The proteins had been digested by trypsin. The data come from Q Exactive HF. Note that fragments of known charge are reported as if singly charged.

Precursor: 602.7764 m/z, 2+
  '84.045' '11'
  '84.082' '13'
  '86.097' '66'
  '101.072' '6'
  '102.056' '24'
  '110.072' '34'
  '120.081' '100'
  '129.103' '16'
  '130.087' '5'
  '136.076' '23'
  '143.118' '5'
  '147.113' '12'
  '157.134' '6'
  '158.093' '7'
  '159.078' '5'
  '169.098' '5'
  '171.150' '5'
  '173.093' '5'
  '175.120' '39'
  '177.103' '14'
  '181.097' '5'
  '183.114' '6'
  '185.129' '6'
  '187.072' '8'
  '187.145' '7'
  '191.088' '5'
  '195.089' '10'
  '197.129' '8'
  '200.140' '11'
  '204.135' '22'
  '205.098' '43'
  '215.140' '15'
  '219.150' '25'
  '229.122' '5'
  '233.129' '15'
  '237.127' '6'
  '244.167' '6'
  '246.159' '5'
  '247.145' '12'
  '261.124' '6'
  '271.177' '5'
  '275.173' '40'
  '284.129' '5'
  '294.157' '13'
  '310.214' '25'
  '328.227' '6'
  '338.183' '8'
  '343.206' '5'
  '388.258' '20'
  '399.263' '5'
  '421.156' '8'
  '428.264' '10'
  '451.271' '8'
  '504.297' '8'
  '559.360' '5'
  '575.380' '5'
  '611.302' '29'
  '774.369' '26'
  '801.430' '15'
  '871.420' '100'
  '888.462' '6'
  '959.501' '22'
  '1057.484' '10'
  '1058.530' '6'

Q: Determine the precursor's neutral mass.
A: The m/z less the proton mass (1.00728), all multiplied by 2, is 1203.538 Da.

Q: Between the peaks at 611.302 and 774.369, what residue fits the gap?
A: The observed gap, 163.067, agrees with the residue mass of tyrosine (Y), 163.063.

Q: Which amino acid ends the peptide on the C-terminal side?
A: Arginine (R).

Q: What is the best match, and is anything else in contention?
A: FGEPYC[+57.0215]LYR
Match probability: 99%

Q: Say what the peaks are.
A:
m/z 84.045: imm E-H2O
m/z 86.097: imm L/I
m/z 102.056: imm E
m/z 120.081: imm F
m/z 136.076: imm Y
m/z 158.093: y1-NH3
m/z 159.078: int GE-CO
m/z 175.120: y1
m/z 177.103: a2
m/z 187.072: int GE
m/z 205.098: b2
m/z 233.129: int PY-CO
m/z 261.124: int PY
m/z 338.183: y2
m/z 421.156: int PYC[+57.0215]
m/z 451.271: y3
m/z 611.302: y4
m/z 774.369: y5
m/z 871.420: y6
m/z 1057.484: y8